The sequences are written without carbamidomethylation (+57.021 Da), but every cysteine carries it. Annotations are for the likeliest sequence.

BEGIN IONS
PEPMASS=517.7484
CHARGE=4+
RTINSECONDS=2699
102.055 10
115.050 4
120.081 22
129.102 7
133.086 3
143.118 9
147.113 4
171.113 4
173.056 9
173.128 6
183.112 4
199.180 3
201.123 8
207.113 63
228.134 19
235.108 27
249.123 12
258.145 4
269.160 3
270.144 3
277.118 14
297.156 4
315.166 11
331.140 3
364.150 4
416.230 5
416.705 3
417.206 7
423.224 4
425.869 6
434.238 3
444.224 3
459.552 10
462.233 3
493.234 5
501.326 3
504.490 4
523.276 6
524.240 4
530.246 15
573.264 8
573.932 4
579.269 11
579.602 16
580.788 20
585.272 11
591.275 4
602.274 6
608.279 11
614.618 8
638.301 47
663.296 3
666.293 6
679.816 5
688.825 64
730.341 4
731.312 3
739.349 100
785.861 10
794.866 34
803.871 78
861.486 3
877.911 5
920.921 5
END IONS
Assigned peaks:
147.113 → y1
423.224 → y3
523.276 → y8(2+)
580.788 → y9(2+)
638.301 → y10(2+)
425.869 → y10(3+)
688.825 → y11(2+)
459.552 → y11(3+)
739.349 → y12(2+)
493.234 → y12(3+)
803.871 → y13(2+)
585.272 → y14(3+)
920.921 → y15(2+)
115.050 → b2
228.134 → b3
315.166 → b4
462.233 → b5
591.275 → b6
129.102 → y1-H2O
258.145 → y2-H2O
679.816 → y11-H2O(2+)
730.341 → y12-H2O(2+)
794.866 → y13-H2O(2+)
297.156 → b4-H2O
444.224 → b5-H2O
573.264 → b6-H2O
434.238 → a5
143.118 → internal-GL-CO
171.113 → internal-GL
173.128 → internal-LS-CO
183.112 → internal-LS-H2O
201.123 → internal-LS
207.113 → internal-SF-CO
235.108 → internal-SF
249.123 → internal-FE-CO
277.118 → internal-FE
364.150 → internal-SFE
102.055 → immonium E
120.081 → immonium F
Suggested sequence: GGLSFETTDDSLREHFEK (high)
PTMs: none
Chemical formula: C89H134N24O33
Monoisotopic mass: 2066.9545 Da
Mass error: +4.8 ppm
Matched intensity: 81%
Cleavages seen: 11 of 17
Protein: Heterogeneous nuclear ribonucleoprotein A3 (HNRNPA3, P51991)
Residues: 40-57
Organism: Homo sapiens
Order not shown by the fragments: S11-H15, F16-E17

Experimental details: Origin (species): Homo sapiens. Experimental condition: clinical group: histologically normal; time: adult; material: lung; extract: basic reversed-phase peptide fractionation; method: basic reversed-phase fractionation, LTQ Orbitrap Velos; fraction: 02. Note that fragmentation was by HCD.